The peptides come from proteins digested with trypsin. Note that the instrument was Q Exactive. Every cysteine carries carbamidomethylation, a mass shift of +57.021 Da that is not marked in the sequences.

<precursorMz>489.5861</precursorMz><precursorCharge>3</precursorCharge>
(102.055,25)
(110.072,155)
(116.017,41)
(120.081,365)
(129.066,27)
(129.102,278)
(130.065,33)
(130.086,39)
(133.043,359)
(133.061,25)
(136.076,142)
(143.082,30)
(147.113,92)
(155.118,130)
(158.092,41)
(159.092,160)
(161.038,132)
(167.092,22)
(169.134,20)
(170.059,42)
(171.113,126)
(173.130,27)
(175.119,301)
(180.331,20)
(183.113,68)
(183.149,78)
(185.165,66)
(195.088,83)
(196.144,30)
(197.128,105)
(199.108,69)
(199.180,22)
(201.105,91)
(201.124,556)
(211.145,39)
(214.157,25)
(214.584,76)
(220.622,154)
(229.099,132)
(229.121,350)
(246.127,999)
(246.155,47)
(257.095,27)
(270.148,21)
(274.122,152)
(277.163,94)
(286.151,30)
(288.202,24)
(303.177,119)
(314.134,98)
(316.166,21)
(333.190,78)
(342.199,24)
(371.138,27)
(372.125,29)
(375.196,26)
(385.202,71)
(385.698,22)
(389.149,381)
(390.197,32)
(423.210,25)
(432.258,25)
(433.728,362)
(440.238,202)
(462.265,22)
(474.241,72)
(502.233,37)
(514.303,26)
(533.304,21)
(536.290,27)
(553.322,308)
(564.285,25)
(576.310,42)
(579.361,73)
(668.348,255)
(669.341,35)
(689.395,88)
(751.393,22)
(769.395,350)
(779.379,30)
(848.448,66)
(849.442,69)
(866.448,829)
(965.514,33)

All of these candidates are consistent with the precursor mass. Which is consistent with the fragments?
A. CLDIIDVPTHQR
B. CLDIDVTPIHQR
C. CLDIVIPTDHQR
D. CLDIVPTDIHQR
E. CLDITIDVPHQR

Option D.

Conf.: very strong
Assigned peaks: 110.07: imm. H | 133.04: a1 | 158.09: y1-NH3 | 169.13: int. VP-CO | 171.11: int. PT-CO | 175.12: y1 | 197.13: int. VP | 199.11: int. PT | 220.62: y3++ | 246.13: a2 | 274.12: b2 | 277.16: y4++ | 286.15: y2-NH3 | 303.18: y2 | 314.13: int. PTD | 371.14: b3-H2O | 385.20: y6++ | 389.15: b3 | 423.21: y3-NH3 | 433.73: y7++ | 440.24: y3 | 474.24: a4 | 502.23: b4 | 536.29: y4-NH3 | 553.32: y4 | 668.35: y5 | 769.40: y6 | 866.45: y7 | 965.51: y8